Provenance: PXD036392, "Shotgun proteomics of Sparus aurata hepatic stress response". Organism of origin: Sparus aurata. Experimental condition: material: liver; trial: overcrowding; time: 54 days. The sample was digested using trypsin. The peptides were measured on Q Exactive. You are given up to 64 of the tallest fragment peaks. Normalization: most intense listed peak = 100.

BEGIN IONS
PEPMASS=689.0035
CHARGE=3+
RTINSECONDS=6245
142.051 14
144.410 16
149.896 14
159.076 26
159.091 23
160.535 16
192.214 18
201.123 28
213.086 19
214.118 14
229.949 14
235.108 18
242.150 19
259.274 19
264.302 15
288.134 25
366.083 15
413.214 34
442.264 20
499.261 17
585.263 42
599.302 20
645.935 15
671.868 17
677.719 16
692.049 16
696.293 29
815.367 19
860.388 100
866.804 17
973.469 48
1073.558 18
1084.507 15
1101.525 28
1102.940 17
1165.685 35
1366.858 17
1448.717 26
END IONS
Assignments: 413.21 y3, 585.26 y5, 860.39 y7, 973.47 y8, 1101.53 y9, 1448.72 y12, 159.08 b2, 696.29 y6-NH3, 1084.51 y9-NH3, 599.30 y10-NH3++, 235.11 int(SF), 242.15 int(LQ)
Potential peptides:
  GTTGTQASFLQLFQGDHEK (confidence 90%)
Formula: C90H137N25O31 | Theoretical neutral mass: 2063.9912 Da | Error: -1.2 ppm | Share of listed intensity explained: 46% | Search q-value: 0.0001 | Taxon: Sparus aurata | Residues whose order the peaks leave open: G1-T2, T3-A7, S8-L10, F13-Q14, G15-D16, H17-K19